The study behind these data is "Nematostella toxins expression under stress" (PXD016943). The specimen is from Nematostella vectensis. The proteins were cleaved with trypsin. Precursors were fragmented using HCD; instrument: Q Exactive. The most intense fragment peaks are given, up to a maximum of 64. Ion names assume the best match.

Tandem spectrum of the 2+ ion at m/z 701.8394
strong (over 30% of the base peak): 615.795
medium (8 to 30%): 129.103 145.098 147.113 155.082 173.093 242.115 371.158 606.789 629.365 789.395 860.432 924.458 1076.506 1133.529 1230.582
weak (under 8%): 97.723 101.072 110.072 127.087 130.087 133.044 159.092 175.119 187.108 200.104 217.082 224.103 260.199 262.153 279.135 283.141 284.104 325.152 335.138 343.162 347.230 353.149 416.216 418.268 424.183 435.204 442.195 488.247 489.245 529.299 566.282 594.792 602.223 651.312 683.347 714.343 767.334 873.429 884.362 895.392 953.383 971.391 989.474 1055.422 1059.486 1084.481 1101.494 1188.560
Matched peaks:
147.11	y1 +K
260.20	y2 +I
347.23	y3 +S
418.27	y4 +A
629.37	y6 +PN
789.40	y7 +C[Carbamidomethyl]
860.43	y8 +A
989.47	y9 +E
1076.51	y10 +S
1133.53	y11 +G
1230.58	y12 +P
615.80	y12^2+
651.31	y13^2+ +A
173.09	b2 +TA
129.10	y1-H2O
130.09	y1-NH3
1059.49	y10-NH3
606.79	y12-H2O^2+
155.08	b2-H2O
145.10	a2
217.08	internal SE
224.10	internal PGS-H2O
242.12	internal PGS
283.14	internal PNA
371.16	internal PGSE
442.20	internal PGSEA
602.22	internal PGSEAC[Carbamidomethyl]
133.04	C(cam) immonium
Likeliest peptide: TAPGSEAC[Carbamidomethyl]PNASIK (confidence 99%)
Monoisotopic mass: 1401.6558 Da | Error: +6.0 ppm | Share of listed intensity explained: 75% | Backbone bonds with an ion: 12 of 13 | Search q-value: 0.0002 | Observed mass: 1401.664 Da